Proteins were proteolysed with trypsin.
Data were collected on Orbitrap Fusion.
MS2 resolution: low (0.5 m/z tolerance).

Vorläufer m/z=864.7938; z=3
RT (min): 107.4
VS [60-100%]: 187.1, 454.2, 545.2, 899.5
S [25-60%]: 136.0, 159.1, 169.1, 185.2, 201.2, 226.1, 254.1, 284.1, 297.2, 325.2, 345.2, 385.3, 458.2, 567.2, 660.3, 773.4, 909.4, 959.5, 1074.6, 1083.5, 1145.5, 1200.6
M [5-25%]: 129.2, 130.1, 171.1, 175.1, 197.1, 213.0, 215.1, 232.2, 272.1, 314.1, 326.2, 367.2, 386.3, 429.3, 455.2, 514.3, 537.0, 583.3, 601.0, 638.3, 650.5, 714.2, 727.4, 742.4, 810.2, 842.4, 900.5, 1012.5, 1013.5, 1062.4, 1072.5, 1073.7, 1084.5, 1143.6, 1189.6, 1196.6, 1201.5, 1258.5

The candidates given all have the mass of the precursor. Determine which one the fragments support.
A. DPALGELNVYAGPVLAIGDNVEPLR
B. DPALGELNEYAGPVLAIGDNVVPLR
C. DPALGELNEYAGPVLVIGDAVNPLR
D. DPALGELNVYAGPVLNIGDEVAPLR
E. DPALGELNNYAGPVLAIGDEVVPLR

Answer A: DPALGELNVYAGPVLAIGDNVEPLR. The counts of b and y ions that match are 18 for A, 7 for B, 7 for C, 14 for D and 7 for E.

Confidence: 99%
What each peak is: [(175.1, "y1"), (385.3, "y3"), (514.3, "y4"), (727.4, "y6"), (842.4, "y7"), (899.5, "y8"), (1012.5, "y9"), (1083.5, "y10"), (1196.6, "y11"), (213.0, "b2"), (284.1, "b3"), (454.2, "b5"), (583.3, "b6"), (909.4, "b9"), (1072.5, "b10"), (1143.6, "b11"), (1200.6, "b12"), (601.0, "b12(2+)"), (367.2, "y3-H2O"), (185.2, "a2"), (136.0, "imm. Y"), (386.3, "y3 isotope"), (455.2, "b5 isotope"), (900.5, "y8 isotope"), (1084.5, "y10 isotope"), (1201.5, "b12 isotope")]